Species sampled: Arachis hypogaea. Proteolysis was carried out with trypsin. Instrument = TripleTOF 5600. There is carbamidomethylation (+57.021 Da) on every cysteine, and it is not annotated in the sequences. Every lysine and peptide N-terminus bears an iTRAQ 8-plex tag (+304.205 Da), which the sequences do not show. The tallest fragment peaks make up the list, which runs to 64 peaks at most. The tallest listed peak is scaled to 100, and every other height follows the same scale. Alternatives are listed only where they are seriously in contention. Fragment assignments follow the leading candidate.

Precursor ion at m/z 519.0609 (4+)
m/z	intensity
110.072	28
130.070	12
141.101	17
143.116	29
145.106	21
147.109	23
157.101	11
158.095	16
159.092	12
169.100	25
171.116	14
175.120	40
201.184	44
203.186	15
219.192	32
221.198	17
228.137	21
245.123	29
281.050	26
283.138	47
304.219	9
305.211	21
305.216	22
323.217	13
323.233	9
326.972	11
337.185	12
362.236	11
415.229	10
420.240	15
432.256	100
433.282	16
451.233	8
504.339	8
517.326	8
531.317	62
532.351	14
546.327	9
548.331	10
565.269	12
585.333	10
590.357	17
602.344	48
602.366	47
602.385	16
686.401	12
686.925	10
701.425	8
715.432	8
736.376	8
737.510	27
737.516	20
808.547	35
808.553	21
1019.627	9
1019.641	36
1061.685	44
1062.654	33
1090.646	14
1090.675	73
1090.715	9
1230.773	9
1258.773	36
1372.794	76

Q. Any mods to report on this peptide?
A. Modifications to report: none.

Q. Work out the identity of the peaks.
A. y1-NH3 = 158.095, y1 = 175.120, y2-NH3 = 245.123, internal PAN = 283.138, tag ion = 305.211, y4-NH3 = 415.229, y4 = 432.256, y5 = 531.317, y6-NH3 = 585.333, y6 = 602.366, y7 = 701.425, b1 = 737.510, b2 = 808.547, b5 = 1019.641, b6 = 1090.675, a8 = 1230.773, b8 = 1258.773, b9 = 1372.794

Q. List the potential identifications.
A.
#1 KAPGGAPANVAVGISR (prob. 99%)

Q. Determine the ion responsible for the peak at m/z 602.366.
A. It is y6 at m/z 602.366: the last 6 residues (AVGISR), charge 1+.

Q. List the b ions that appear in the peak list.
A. b1, b2, b5, b6, b8 and b9.

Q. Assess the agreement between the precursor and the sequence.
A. Compared with the calculated m/z (519.0652), the error amounts to -8.2 ppm.